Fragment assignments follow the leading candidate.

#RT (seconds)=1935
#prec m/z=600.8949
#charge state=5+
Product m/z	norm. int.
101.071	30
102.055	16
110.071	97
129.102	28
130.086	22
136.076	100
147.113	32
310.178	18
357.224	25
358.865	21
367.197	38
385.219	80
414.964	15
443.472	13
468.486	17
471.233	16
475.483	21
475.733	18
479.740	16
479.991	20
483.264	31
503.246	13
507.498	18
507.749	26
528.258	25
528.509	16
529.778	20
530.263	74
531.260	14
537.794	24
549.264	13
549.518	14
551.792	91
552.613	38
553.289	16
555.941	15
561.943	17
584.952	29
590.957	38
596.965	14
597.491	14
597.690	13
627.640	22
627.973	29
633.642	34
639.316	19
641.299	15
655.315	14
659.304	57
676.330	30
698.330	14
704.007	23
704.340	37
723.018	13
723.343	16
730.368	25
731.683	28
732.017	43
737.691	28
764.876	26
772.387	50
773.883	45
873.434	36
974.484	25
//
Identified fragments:
147.113	y1
310.178	y2
367.197	y3
530.263	y4
659.304	y5
772.387	y6
873.434	y7
974.484	y8
385.219	b3
483.264	b8^2
551.792	b9^2
730.368	b12^2
773.883	b13^2
561.943	b14^3
590.957	b15^3
633.642	b16^3
676.330	b17^3
129.102	y1-18
130.086	y1-17
641.299	y5-18
764.876	b13-18^2
357.224	a3
597.491	p-17^5
101.071	immonium Q
102.055	immonium E
110.071	immonium H
136.076	immonium Y
597.690	p-17^5 iso1
Best candidate: VREPREPTHVEESHSQQTTLEYGYK - 0.99
Error: +0.3 ppm | Explained intensity: 60% | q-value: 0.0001 | Residues whose order the peaks leave open: V1-E3, P4-T8, V10-E12

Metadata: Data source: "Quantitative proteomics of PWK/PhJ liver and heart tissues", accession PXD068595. Material from Mus musculus was analysed. Experimental condition: strain: PWK/PhJ; material: heart. Proteins were subjected to digestion with trypsin. Spectra were acquired by HCD fragmentation; the instrument was Orbitrap Exploris 480.